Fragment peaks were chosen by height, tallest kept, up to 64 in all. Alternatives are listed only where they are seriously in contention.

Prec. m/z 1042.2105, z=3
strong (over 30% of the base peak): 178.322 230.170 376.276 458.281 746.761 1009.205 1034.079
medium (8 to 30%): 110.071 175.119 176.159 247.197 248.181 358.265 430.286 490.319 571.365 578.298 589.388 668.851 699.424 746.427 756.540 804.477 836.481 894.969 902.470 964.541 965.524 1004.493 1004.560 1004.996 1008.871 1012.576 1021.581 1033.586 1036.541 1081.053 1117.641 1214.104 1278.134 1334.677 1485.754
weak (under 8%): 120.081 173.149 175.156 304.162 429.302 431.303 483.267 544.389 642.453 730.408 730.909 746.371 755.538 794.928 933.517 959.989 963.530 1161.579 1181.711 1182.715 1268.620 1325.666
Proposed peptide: [TMT6plex]-K[Succinyl]IQHELEEAEERADIAESQVNK[TMT6plex] (prob. 0.45) / [TMT6plex]-K[Succinyl]LQHELEEAEERADIAESQVNK[TMT6plex] (prob. 0.45)
Mass alone cannot separate the I and L versions.
Neutral mass: 3123.610 Da
Peak identities for the leading candidate:
  110.071 immonium H
  230.170 tag ion
  358.265 y(1)-H2O+
  376.276 y(1)+
  430.286 a(1)+
  458.281 b(1)+
  483.267 b(5)++
  490.319 y(2)+
  571.365 b(2)+
  589.388 y(3)+
  668.851 b(8)++
  699.424 b(3)+
  730.408 y(11)++
  730.909 y(11)++ isotope
  794.928 y(12)++
  804.477 y(5)+
  836.481 b(4)+
  894.969 y(14)++
  933.517 y(6)+
  965.524 b(5)+
  1004.493 b(14)++
  1004.560 y(7)+
  1004.996 b(14)++ isotope
  1036.541 precursor-NH3+++
  1117.641 y(8)+
  1268.620 b(19)++
  1325.666 y(21)-NH3++

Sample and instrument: The sample originates from Mus musculus. Recorded for this sample: strain: C57BL/6J; material: quadriceps muscle; extract: TiO2 phosphopeptide enrichment (acetyl-lysine flow-through); sex: male; mixed groups: young, aged, aged + Corylin, pooled reference. Cleavage enzyme: trypsin. Spectrometer: Orbitrap Fusion Lumos.